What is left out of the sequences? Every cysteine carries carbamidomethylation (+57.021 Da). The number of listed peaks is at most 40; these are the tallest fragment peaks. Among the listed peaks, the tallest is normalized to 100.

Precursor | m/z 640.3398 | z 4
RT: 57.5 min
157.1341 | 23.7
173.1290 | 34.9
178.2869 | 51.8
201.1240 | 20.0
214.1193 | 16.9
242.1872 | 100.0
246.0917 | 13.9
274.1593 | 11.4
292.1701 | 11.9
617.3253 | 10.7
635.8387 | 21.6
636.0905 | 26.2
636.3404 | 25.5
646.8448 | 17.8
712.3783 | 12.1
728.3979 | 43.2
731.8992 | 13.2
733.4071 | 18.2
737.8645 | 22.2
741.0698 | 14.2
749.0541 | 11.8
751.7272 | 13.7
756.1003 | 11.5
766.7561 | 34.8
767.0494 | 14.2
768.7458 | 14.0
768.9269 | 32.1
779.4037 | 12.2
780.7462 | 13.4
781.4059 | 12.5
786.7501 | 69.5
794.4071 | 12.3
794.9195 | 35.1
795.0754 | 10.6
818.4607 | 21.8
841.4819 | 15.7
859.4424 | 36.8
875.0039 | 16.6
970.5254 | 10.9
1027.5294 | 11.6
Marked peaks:
* 646.8448 = y11++
* 731.8992 = y13++ +GI
* 794.9195 = y15++ +GS(-h2o)
* 859.4424 = y16++ +E
* 749.0541 = y20+++
* 786.7501 = y21+++ +L
* 201.1240 = b2+ +SL
* 728.3979 = b6+
* 841.4819 = b7+ +I
* 970.5254 = b8+ +E
* 173.1290 = a2+
* 635.8387 = prec-H2O++++
* 636.0905 = prec-NH3++++
* 636.3404 = prec-NH3++++ isotope
Sequence: SLLREEIEGS(-h2o)GILSKDDIIDVM(ox)K
Probability correct: 40%
Neutral mass: 2557.330 Da

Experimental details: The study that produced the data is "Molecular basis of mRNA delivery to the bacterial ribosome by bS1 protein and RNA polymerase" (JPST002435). Sample from Escherichia coli. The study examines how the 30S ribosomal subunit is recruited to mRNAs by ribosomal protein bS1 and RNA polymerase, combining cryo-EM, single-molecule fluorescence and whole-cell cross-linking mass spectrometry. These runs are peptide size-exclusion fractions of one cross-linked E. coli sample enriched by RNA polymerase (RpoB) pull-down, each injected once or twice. The proteins underwent trypsin digestion. Mass spectrometer: Orbitrap Fusion Lumos. Fragmentation method: HCD.